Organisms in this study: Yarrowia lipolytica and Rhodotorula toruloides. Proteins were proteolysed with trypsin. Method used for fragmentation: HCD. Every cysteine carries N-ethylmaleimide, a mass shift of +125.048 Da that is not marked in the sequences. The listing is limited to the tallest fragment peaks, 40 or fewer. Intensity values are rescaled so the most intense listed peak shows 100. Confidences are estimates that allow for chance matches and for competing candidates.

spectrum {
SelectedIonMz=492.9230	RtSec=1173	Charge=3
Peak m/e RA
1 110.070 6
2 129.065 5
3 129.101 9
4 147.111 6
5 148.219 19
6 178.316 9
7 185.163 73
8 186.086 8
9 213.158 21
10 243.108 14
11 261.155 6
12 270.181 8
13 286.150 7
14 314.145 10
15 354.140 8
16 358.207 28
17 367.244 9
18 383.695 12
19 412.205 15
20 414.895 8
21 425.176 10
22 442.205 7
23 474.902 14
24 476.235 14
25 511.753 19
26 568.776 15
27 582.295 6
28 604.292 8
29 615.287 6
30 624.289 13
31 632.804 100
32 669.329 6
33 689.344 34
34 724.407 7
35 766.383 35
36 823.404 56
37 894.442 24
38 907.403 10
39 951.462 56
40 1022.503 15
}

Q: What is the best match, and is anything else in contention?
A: VLGANAGAGPSSHPNK, probability 0.99

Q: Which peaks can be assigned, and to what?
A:
632.804: y14++
185.163: a2+
951.462: y10+
823.404: y8+
766.383: y7+
689.344: y15++
358.207: y3+
894.442: y9+
213.158: b2+
511.753: y11++
412.205: y8++
568.776: y12++
1022.503: y11+
476.235: y10++
243.108: internal-GAN
624.289: y14-NH3++
383.695: y7++
314.145: internal-GANA
129.101: y1-H2O+
270.181: b3+
604.292: y13++
186.086: internal-AN
147.111: y1+
669.329: y6+
110.070: H immonium
261.155: y2+
582.295: y5+
129.065: internal-GA

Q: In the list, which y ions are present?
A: y1, y2, y3, y5, y6, y7, y8, y9, y10, y11, y12, y13, y14 and y15.